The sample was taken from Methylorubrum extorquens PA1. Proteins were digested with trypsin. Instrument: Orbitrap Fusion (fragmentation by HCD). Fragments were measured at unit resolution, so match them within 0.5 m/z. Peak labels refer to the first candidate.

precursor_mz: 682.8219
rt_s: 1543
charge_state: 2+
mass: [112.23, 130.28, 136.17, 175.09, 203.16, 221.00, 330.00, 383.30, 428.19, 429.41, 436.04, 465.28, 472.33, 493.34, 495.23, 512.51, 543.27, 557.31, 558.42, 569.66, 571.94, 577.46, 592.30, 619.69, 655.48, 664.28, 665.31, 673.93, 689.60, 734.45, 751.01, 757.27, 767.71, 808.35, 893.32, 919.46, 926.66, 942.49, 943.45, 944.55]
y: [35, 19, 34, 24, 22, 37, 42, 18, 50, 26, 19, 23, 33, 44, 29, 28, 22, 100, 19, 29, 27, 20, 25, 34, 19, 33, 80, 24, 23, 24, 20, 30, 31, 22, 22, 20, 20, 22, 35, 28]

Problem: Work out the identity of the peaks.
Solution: 175.09 -> y1; 428.19 -> y3; 465.28 -> a5; 472.33 -> y8^2; 493.34 -> b5; 543.27 -> y9-H2O^2; 557.31 -> y4; 558.42 -> y4 iso1; 571.94 -> y10-H2O^2; 592.30 -> b6; 673.93 -> p-H2O^2; 808.35 -> b8; 943.45 -> y8

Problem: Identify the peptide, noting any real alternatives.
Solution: GFGC(cam)AVTDEPRR
Est. probability: 0.99

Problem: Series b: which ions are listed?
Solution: b5, b6 and b8.